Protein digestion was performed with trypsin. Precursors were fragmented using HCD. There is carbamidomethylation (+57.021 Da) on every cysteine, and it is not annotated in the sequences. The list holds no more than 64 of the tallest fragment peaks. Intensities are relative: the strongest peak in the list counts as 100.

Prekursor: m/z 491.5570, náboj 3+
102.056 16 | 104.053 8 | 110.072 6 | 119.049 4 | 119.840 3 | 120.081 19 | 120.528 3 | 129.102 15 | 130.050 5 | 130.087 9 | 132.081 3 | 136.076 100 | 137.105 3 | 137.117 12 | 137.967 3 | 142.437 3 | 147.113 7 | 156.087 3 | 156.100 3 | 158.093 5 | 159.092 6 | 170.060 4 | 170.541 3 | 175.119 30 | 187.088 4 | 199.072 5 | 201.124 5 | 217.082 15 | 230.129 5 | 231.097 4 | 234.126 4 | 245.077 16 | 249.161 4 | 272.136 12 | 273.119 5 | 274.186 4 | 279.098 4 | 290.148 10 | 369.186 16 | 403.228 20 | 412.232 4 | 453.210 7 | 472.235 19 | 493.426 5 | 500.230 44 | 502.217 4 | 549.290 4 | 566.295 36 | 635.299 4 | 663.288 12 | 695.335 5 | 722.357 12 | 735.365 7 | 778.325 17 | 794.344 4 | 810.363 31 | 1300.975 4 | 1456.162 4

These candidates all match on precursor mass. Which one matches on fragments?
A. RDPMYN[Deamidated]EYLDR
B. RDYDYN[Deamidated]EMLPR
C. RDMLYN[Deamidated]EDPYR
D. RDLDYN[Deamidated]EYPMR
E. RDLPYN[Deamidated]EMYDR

The answer is A. In terms of matched b and y ions, the counts are 11 for A, 2 for B, 3 for C, 3 for D and 4 for E.

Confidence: confident
Ions assigned: imm(E) 102.056, imm(M) 104.053, imm(Y) 136.076, y1-NH3 158.093, y1 175.119, N[Deamidated]E-CO internal 217.082, N[Deamidated]E internal 245.077, b2 272.136, y2-NH3 273.119, YN[Deamidated] internal 279.098, y2 290.148, b3 369.186, y3 403.228, a4 472.235, b4 500.230, y4 566.295, a5 635.299, b5 663.288, y5 695.335, b6 778.325, y6 810.363